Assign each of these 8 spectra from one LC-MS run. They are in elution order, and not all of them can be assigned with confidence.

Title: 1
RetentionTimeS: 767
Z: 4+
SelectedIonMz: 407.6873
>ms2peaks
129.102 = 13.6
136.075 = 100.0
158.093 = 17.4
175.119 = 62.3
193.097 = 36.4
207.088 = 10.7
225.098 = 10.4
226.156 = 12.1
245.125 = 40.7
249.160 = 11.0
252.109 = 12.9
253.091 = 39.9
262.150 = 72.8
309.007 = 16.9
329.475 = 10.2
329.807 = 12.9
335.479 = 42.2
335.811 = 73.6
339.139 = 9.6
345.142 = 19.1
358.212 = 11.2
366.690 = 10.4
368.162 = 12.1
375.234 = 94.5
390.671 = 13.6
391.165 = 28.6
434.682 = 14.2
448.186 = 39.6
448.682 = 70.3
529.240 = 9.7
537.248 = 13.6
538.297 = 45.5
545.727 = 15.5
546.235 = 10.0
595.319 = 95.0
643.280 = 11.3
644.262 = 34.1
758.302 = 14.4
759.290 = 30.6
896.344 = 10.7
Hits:
1) HNERQ(+0.98)DDHGYISR (75%)
2) HNERQDDHGYISR via the M+1 peak (10%)
3) HN(+0.98)ERQDDHGYISR (10%)
Fragment annotation (best match): y1 (175.12); y2 (262.15); y3 (375.23); y4 (538.30); y5 (595.32); y6(2+) (366.69); y9(2+) (546.24); b2 (252.11); b4 (537.25); b6(2+) (391.17); b7 (896.34); b7(2+) (448.68); b8(3+) (345.14); b9(2+) (545.73); y1-NH3 (158.09); y2-NH3 (245.13); y3-NH3 (358.21); DH-CO internal (225.10); DH internal (253.09); imm(Y) (136.08)

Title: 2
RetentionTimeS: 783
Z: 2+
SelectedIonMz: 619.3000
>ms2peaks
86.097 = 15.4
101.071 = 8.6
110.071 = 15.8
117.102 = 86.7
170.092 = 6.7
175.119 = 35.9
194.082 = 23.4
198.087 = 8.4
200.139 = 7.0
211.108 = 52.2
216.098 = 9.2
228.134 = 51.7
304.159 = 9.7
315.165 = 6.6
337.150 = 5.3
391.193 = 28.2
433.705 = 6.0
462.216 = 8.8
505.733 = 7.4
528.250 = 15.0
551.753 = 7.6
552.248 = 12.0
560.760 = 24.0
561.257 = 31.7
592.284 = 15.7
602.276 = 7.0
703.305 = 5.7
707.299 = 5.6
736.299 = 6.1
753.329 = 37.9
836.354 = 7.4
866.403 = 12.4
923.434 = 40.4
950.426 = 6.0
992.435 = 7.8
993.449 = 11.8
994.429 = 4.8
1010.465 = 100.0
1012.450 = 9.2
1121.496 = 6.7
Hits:
1) VQSGLD(-18.01)AGHSER (85%)
Mass error: +0.6 ppm | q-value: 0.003
Fragment annotation: y1 (175.12); y2 (304.16); y3 (391.19); y4 (528.25); y7 (753.33); y8 (866.40); y8(2+) (433.71); y9 (923.43); y9(2+) (462.22); y10 (1010.47); y10(2+) (505.73); b2 (228.13); b3 (315.17); y7-NH3 (736.30); y10-H2O (992.44); y10-NH3 (993.45); y11-NH3 (1121.50); y11-H2O(2+) (560.76); y11-NH3(2+) (561.26); b2-NH3 (211.11); a2 (200.14); QS-H2O internal (198.09); QS internal (216.10); imm(L/I) (86.10); imm(Q) (101.07); imm(H) (110.07)

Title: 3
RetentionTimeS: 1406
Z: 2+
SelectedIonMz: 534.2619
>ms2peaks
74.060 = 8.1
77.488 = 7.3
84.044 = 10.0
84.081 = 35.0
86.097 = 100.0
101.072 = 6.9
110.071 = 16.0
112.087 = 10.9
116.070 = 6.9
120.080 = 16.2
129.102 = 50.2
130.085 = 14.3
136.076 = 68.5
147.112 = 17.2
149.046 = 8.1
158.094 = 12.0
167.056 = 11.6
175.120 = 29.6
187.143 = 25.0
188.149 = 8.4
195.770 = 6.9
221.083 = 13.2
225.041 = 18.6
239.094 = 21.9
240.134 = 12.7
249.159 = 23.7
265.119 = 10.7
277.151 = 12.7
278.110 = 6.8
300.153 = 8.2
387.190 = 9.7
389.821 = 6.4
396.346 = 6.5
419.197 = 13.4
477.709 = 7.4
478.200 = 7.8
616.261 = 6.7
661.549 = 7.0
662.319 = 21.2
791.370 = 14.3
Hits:
1) IYEKDD(-18.01)FR (80%)
2) IYEKD(-18.01)DFR (5%)
Fragment annotation (best match): y1 (175.12); y3 (419.20); y5 (662.32); y6 (791.37); y7(2+) (477.71); b2 (277.15); y1-NH3 (158.09); y6-H2O(2+) (387.19); a2 (249.16); imm(E-H2O) (84.04); imm(K-NH3) (84.08); imm(L/I) (86.10); imm(R-NH3) (112.09); imm(F) (120.08); imm(Y) (136.08)

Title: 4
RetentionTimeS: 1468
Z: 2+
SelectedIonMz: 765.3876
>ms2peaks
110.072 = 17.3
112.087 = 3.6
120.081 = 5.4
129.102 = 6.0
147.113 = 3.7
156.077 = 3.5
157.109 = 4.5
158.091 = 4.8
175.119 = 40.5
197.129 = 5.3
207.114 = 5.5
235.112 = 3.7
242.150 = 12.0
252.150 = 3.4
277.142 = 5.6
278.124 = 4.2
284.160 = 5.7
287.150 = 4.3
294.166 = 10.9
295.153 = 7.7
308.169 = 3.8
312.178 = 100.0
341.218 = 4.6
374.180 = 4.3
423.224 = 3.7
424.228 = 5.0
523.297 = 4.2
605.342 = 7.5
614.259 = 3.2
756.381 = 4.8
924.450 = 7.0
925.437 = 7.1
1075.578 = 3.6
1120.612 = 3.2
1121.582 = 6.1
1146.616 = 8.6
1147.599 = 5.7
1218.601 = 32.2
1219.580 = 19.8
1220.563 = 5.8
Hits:
1) LTSFRPVAC(+57.02)AN(+0.98)HR (55%)
Fragment annotation: y1 (175.12); y2 (312.18); y8 (925.44); b5 (605.34); b11 (1218.60); y1-H2O (157.11); y1-NH3 (158.09); y2-H2O (294.17); y2-NH3 (295.15); b2-H2O (197.13); b3-H2O (284.16); precursor-H2O(2+) (756.38); PVAC(+57.02)AN(+0.98) internal (614.26); imm(H) (110.07); imm(R-NH3) (112.09); imm(F) (120.08)

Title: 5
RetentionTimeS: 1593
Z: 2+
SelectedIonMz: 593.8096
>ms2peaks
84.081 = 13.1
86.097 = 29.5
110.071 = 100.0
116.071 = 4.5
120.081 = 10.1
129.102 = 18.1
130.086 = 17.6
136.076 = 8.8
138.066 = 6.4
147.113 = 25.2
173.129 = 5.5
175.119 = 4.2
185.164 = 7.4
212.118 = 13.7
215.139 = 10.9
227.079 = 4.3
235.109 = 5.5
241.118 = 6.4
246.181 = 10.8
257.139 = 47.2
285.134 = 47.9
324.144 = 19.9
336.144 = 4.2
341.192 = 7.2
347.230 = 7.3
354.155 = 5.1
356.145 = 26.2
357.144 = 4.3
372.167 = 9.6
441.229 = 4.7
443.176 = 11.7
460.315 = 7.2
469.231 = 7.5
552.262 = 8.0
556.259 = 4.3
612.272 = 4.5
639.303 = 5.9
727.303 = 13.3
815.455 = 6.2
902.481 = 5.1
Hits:
1) HFSPE(+14.02)DLTVK (80%)
2) HFSPED(+14.02)LTVK (10%)
Fragment annotation (best match): y1 (147.11); y2 (246.18); y3 (347.23); y4 (460.32); y7 (815.46); y8 (902.48); b2 (285.13); b3 (372.17); b5 (612.27); b6 (727.30); y1-H2O (129.10); y1-NH3 (130.09); b3-H2O (354.16); a2 (257.14); LT internal (215.14); FS internal (235.11); PE(+14.02) internal (241.12); PE(+14.02)D internal (356.15); SPE(+14.02)D internal (443.18); PE(+14.02)DL internal (469.23); imm(K-NH3) (84.08); imm(L/I) (86.10); imm(H) (110.07); imm(F) (120.08)

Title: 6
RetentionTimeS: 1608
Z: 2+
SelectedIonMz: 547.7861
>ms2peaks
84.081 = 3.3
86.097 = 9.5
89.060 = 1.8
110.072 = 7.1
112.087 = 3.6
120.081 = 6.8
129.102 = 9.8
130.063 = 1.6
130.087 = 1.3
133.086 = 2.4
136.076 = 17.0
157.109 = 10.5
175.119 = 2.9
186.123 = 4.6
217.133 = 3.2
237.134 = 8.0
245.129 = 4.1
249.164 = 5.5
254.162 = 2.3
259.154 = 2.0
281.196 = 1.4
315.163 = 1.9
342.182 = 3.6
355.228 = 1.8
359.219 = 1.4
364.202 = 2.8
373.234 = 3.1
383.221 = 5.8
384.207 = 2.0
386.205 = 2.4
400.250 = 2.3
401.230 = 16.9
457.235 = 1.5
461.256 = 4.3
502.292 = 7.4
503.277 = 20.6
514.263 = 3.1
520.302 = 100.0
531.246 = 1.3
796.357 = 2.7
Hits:
1) GKITFFED(-18.01)R (25%)
2) GKITFFE(-18.01)DR (15%)
Fragment annotation (best match): y1 (175.12); y6 (796.36); b2 (186.12); b4 (400.25); y1-H2O (157.11); b3-H2O (281.20); imm(K-NH3) (84.08); imm(L/I) (86.10); imm(R-NH3) (112.09); imm(F) (120.08)

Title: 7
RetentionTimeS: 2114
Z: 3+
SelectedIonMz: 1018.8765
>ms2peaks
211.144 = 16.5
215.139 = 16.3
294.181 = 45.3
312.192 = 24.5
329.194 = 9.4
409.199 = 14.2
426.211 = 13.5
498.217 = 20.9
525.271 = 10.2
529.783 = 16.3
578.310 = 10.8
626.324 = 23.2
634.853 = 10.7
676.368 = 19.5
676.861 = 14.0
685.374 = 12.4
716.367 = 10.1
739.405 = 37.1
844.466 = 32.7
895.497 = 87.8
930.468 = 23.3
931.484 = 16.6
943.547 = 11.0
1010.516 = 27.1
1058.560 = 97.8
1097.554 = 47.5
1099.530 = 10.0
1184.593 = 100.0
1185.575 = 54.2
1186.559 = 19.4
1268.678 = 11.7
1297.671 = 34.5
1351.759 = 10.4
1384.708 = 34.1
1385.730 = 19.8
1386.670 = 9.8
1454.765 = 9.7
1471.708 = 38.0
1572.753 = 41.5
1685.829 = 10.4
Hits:
1) KYRIPADVDPLTITSSLSSDGVLTVN(-17.03)GPR (75%)
Fragment annotation: y3 (329.19); y4 (426.21); y5 (525.27); y6 (626.32); y7 (739.41); y9 (895.50); y10 (1010.52); y11 (1097.55); y12 (1184.59); y13 (1297.67); y14 (1384.71); b7 (844.47); b8 (943.55); b9 (1058.56); b9(2+) (529.78); b10(2+) (578.31); b11 (1268.68); b11(2+) (634.85); b12(2+) (685.37); y28-H2O(2+) (1454.77); b12-H2O(2+) (676.37); b12-NH3(2+) (676.86); IP internal (211.14); LT internal (215.14); PLT-H2O internal (294.18); PLT internal (312.19); PADVD internal (498.22)

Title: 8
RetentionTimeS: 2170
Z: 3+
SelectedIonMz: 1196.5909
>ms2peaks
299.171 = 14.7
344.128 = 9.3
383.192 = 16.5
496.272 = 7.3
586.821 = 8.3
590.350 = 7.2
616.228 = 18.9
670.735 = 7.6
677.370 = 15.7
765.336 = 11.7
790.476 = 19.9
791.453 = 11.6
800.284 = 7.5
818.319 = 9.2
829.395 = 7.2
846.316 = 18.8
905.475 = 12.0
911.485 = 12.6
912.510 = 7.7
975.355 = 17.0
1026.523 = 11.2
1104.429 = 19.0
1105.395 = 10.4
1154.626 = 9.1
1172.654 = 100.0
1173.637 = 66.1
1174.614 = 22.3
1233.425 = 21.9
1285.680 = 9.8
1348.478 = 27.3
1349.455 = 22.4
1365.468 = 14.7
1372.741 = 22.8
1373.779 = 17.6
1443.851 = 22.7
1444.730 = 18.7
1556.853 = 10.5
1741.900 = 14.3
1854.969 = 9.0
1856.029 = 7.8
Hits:
1) M(+15.99)IEED(-18.01)TEEEEDKASVLGQLASLPGLDLSSLKDK (15%)
2) M(+15.99)IE(-18.01)EDTEEEEDKASVLGQLASLPGLDLSSLKDK (10%)
3) M(+15.99)IEE(-18.01)DTEEEEDKASVLGQLASLPGLDLSSLKDK (10%)
Fragment annotation (best match): y5 (590.35); y6 (677.37); y7 (790.48); y11 (1172.65); y11(2+) (586.82); b5 (616.23); b7 (846.32); b8 (975.36); b10 (1233.43); b11 (1348.48); y11-H2O (1154.63); a7 (818.32); LGQ internal (299.17); PGLD internal (383.19); PGLDL internal (496.27)

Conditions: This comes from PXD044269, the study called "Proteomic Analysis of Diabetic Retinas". This sample is of Mus musculus origin. The sample: strain: C57BL/6J; material: retina; extract: global proteome (no glycan enrichment). Enzyme used for proteolysis: trypsin. Spectra were recorded on LTQ Orbitrap Velos using HCD fragmentation.